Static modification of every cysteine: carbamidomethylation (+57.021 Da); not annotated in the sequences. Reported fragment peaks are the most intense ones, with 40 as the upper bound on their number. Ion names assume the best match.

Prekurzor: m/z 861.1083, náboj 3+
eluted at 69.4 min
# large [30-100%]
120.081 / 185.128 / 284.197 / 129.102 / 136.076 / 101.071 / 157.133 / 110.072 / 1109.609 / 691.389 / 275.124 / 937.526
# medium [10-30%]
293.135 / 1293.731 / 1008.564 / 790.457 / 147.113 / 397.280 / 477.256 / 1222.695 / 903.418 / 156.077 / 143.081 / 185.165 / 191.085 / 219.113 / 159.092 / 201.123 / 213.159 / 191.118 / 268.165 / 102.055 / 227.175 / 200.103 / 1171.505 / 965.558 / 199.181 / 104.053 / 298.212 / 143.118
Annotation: 101.07 -> immonium Q; 102.06 -> immonium E; 104.05 -> immonium M; 110.07 -> immonium H; 120.08 -> immonium F; 156.08 -> y1; 191.09 -> a2; 275.12 -> y2-H2O; 284.20 -> internal VAL; 293.14 -> y2; 298.21 -> internal IAL; 477.26 -> y4; 691.39 -> y6; 790.46 -> y7; 937.53 -> y8; 1008.56 -> y9; 1109.61 -> y10; 1171.51 -> b12-H2O; 1222.70 -> y11; 1293.73 -> y12
Candidates, best first: {"SMQGGLVGNDETVALTAFVTIALHH": "90%"}
Modified residues: none
Calculated monoisotopic mass: 2580.3006 Da
Bonds covered: 10 of 24
Observed mass: 2580.303 Da
Cleavage: one end was not made by the enzyme
Residues the ladder does not order: S1-V13, T20-I21, A22-L23

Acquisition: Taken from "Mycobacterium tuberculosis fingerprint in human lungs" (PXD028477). The study covers Homo sapiens and Mycobacterium tuberculosis H37Rv. Experimental condition: material: exhaled breath condensate; extract: total protein, trypsin digest. Protease: trypsin. Measurements were performed with Q Exactive HF-X as the instrument.